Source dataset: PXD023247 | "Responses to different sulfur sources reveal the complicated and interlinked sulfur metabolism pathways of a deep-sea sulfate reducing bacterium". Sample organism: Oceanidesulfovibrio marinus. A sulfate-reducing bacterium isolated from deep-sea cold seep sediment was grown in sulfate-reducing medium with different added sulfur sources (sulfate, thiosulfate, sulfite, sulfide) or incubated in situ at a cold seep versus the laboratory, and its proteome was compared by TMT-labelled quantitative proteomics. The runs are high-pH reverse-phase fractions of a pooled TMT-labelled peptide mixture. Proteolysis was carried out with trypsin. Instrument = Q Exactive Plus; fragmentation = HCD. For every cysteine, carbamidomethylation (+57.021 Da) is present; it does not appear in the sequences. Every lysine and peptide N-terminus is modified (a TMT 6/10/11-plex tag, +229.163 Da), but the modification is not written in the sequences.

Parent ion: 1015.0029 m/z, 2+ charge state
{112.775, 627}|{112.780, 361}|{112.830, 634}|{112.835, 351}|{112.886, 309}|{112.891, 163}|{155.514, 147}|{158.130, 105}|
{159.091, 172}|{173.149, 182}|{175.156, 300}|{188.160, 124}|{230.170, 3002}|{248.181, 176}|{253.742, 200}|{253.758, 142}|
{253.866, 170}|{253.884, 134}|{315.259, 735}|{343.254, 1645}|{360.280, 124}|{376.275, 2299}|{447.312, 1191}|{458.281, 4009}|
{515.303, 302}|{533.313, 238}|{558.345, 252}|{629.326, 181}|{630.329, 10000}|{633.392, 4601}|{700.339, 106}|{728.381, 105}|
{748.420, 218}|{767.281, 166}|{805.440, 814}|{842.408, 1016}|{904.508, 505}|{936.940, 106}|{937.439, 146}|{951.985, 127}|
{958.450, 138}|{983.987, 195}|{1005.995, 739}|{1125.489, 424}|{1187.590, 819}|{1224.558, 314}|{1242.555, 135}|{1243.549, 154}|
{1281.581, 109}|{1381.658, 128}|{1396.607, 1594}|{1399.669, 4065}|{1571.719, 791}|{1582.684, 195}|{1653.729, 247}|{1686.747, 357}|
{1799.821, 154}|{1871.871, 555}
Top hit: IDGDPDD(-18.01)GEVGDWAK, probability 50%; alternatively IDGDPDDGE(-18.01)VGDWAK, probability 40%
Positional isomers that this scan does not fully resolve.
Source protein: Flavodoxin (DQK91_10335, A0A6P1ZH82)
Identified fragments, taking the likeliest candidate:
{112.775, 627} [none]|{112.780, 361} [none]|{112.830, 634} [none]|{112.835, 351} [none]|{112.886, 309} [none]|{112.891, 163} [none]|{155.514, 147} [none]|{158.130, 105} [none]|
{159.091, 172} [Imm-W]|{173.149, 182} [none]|{175.156, 300} [none]|{188.160, 124} [none]|{230.170, 3002} [tag ion]|{248.181, 176} [none]|{253.742, 200} [none]|{253.758, 142} [none]|
{253.866, 170} [none]|{253.884, 134} [none]|{315.259, 735} [a1]|{343.254, 1645} [b1]|{360.280, 124} [none]|{376.275, 2299} [y1]|{447.312, 1191} [y2]|{458.281, 4009} [b2]|
{515.303, 302} [b3]|{533.313, 238} [none]|{558.345, 252} [none]|{629.326, 181} [none]|{630.329, 10000} [b4]|{633.392, 4601} [y3]|{700.339, 106} [y11^2+]|{728.381, 105} [none]|
{748.420, 218} [y4]|{767.281, 166} [none]|{805.440, 814} [y5]|{842.408, 1016} [b6]|{904.508, 505} [y6]|{936.940, 106} [none]|{937.439, 146} [none]|{951.985, 127} [none]|
{958.450, 138} [none]|{983.987, 195} [none]|{1005.995, 739} [p-H2O^2+]|{1125.489, 424} [b9]|{1187.590, 819} [y9]|{1224.558, 314} [b10]|{1242.555, 135} [none]|{1243.549, 154} [none]|
{1281.581, 109} [b11]|{1381.658, 128} [y11-H2O]|{1396.607, 1594} [b12]|{1399.669, 4065} [y11]|{1571.719, 791} [y13]|{1582.684, 195} [b13]|{1653.729, 247} [b14]|{1686.747, 357} [y14]|
{1799.821, 154} [none]|{1871.871, 555} [none]